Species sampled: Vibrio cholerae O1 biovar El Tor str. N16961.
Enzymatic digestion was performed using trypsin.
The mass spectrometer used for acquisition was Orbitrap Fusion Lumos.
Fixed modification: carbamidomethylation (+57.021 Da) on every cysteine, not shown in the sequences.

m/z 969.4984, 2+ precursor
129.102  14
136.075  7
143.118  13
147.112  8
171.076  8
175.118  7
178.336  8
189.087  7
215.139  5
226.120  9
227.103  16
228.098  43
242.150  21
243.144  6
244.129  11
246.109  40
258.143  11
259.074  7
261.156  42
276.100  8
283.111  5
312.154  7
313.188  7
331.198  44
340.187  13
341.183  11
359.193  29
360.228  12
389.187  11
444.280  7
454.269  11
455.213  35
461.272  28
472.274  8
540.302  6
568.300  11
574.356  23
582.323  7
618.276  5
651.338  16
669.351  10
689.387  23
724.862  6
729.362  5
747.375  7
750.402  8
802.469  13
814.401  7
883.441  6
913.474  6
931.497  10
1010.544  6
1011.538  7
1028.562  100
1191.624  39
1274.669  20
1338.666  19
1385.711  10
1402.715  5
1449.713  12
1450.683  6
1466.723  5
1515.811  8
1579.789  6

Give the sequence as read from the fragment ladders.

The 2+ precursor ion, m/z 969.4984, has neutral mass 1936.982 Da.

Beginning at water plus a proton (19.018), read the y ions from the C-terminus:
y1 147.112: +128.094 = K
y2 261.156: +114.044 = N
y3 360.228: +99.072 = V
y4 461.272: +101.044 = T
y5 574.356: +113.084 = L/I
y6 689.387: +115.031 = D
y7 802.469: +113.082 = L/I
y8 931.497: +129.028 = E
y9 1028.562: +97.065 = P
y10 1191.624: +163.062 = Y
y11 1338.666: +147.042 = M(+15.99)
y12 1466.723: +128.057 = Q
y13 1579.789: +113.066 = L/I
From the last y ion up to MH+: 358.20 = a stretch that the mass alone does not identify

Start at 1.007 (a proton) and follow the b series from the N-terminus:
b2 189.087: +188.080 = a gap (could be G + M, or S + T, in either order)
b3 246.109: +57.022 = G
b4 359.193: +113.084 = L/I
b5 472.274: +113.081 = L/I
b7 747.375: +275.101 = a gap (could be M(+15.99) + Q, in either order)

Together the steps give {188.080}GLLQM[Oxidation]YPELDLTVNK, with each open stretch written as its mass. Any L could be I.

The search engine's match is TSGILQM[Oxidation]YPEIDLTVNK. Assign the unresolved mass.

188.080 Da is TS, whose residues add up to 188.080.
The whole peptide comes to 1936.982 Da, against 1936.982 measured.

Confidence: very strong, 99%
Ion assignments: 1028.562 -> y9, 331.198 -> a4, 228.098 -> b3-H2O, 261.156 -> y2, 246.109 -> b3, 1191.624 -> y10, 455.213 -> internal-PEID, 359.193 -> b4, 461.272 -> y4, 689.387 -> y6, 574.356 -> y5, 242.150 -> internal-LQ, 1274.669 -> y11-CH4SO, 1338.666 -> y11, 227.103 -> internal-PE, 129.102 -> y1-H2O, 802.469 -> y7, 340.187 -> internal-PEI, 360.228 -> y3, 1449.713 -> y12-NH3, 389.187 -> internal-LQM[Oxidation], 568.300 -> internal-PEIDL, 454.269 -> b5-H2O, 258.143 -> internal-SGI, 341.183 -> b4-H2O, 244.129 -> y2-NH3, 931.497 -> y8, 276.100 -> internal-QM[Oxidation], 147.112 -> y1, 472.274 -> b5, 171.076 -> b2-H2O, 1515.811 -> y13-CH4SO, 189.087 -> b2, 136.075 -> immonium Y, 444.280 -> a5, 747.375 -> b7, 582.323 -> b6-H2O, 1011.538 -> y9-NH3, 1010.544 -> y9-H2O, 1579.789 -> y13, 243.144 -> y2-H2O, 724.862 -> y12-H2O++, 1466.723 -> y12, 215.139 -> internal-LT, 729.362 -> b7-H2O, 1402.715 -> y12-CH4SO